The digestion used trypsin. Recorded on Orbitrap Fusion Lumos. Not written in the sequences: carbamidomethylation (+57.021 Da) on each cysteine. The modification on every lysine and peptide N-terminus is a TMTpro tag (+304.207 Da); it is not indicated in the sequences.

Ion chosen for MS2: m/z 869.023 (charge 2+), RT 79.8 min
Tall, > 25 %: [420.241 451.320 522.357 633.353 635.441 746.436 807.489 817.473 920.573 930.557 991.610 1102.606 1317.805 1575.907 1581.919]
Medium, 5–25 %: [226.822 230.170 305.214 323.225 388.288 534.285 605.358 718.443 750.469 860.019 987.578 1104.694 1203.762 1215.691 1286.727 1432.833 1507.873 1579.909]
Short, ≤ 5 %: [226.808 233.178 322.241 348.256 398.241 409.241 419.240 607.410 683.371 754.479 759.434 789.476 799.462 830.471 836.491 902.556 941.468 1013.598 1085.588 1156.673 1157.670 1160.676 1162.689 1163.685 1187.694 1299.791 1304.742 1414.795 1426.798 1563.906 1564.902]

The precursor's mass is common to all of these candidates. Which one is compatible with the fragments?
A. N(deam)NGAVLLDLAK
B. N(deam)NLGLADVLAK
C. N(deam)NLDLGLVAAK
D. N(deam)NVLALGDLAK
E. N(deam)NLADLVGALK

D
Totals of matched b and y ions: 12 for A, 12 for B, 8 for C, 20 for D and 8 for E.

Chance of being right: 99%
Matched peaks:
mz,ion
305.214,cleaved tag
398.241,internal NVLA
420.241,b1
451.320,y1
522.357,y2
534.285,b2
605.358,a3
633.353,b3
635.441,y3
718.443,a4
746.436,b4
750.469,y4
789.476,y5-H2O
799.462,b5-H2O
807.489,y5
817.473,b5
860.019,precursor-H2O++
902.556,y6-H2O
920.573,y6
930.557,b6
987.578,b7
991.610,y7
1085.588,b8-NH3
1102.606,b8
1104.694,y8
1187.694,a9
1203.762,y9
1215.691,b9
1286.727,b10
1299.791,y10-H2O
1317.805,y10